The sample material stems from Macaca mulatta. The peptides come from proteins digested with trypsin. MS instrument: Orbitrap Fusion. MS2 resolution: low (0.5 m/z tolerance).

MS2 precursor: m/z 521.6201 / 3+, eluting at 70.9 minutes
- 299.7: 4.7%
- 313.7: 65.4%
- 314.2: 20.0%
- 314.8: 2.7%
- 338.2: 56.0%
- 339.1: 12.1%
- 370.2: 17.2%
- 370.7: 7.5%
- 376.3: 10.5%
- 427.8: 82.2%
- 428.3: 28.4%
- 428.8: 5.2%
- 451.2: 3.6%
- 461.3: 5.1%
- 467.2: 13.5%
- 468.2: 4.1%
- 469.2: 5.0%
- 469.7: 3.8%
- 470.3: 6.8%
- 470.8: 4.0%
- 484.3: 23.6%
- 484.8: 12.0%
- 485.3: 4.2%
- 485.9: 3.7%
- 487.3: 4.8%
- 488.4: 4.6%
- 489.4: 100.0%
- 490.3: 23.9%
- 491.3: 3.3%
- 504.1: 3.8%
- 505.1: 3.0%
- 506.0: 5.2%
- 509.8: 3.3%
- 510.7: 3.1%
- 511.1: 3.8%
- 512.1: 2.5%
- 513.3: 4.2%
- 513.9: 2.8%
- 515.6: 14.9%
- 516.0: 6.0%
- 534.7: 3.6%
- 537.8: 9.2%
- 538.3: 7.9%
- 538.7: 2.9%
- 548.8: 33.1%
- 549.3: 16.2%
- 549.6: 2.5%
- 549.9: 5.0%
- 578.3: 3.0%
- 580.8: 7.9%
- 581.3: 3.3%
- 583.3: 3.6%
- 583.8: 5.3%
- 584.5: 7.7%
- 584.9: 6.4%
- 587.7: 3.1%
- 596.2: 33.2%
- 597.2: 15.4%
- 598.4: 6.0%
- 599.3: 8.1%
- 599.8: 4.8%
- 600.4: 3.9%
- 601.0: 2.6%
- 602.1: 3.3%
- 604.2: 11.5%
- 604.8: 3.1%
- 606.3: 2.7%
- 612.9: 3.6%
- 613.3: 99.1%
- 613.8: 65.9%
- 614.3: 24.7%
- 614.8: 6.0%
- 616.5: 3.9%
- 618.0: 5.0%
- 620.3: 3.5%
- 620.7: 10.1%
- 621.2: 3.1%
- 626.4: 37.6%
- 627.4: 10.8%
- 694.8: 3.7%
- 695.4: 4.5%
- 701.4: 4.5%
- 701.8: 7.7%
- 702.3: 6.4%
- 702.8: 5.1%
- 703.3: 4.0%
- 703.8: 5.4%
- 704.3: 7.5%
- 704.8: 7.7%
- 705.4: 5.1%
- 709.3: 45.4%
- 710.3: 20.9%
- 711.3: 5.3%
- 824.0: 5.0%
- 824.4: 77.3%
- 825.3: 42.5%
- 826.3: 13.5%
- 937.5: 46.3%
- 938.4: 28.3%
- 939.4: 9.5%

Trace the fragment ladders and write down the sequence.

Precursor m/z 521.6201, charge 3+, neutral mass 1561.838 Da.

y fragments, read from the C-terminus, starting with one water and one proton (19.018):
y2 338.2: +319.2 = a gap (could be R + Y, in either order)
y3 467.2: +129.0 = E
y4 596.2: +129.0 = E
y5 709.3: +113.1 = L/I
y6 824.4: +115.1 = D
y7 937.5: +113.1 = L/I
Step from the last y ion to MH+: 625.3 = a gap (residues unknown)

Series: b; read from: N-terminus; start: a proton (1.007):
b1 376.3: +375.3 = A with the terminal +304.21
b2 489.4: +113.1 = L/I
b3 626.4: +137.0 = H

Together the steps give [+304.2071]-ALHLDLEE<319.2>, with each open stretch written as its mass. Each L may be isoleucine.

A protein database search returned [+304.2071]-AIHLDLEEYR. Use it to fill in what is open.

319.2 = YR (calculated 319.164)
Its calculated mass is 1561.842 Da, and the precursor gives 1561.838.

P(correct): 99%
Marked peaks: 338.2 = y2 | 467.2 = y3 | 596.2 = y4 | 709.3 = y5 | 824.4 = y6 | 937.5 = y7 | 537.8 = y8²⁺ | 376.3 = b1 | 489.4 = b2 | 626.4 = b3 | 313.7 = b3²⁺ | 370.2 = b4²⁺ | 427.8 = b5²⁺ | 484.3 = b6²⁺ | 548.8 = b7²⁺ | 613.3 = b8²⁺ | 578.3 = y4-H2O | 461.3 = a2 | 515.6 = p-H2O³⁺ | 468.2 = y3 iso1 | 490.3 = b2 iso1 | 597.2 = y4 iso1 | 627.4 = b3 iso1 | 710.3 = y5 iso1 | 825.3 = y6 iso1 | 938.4 = y7 iso1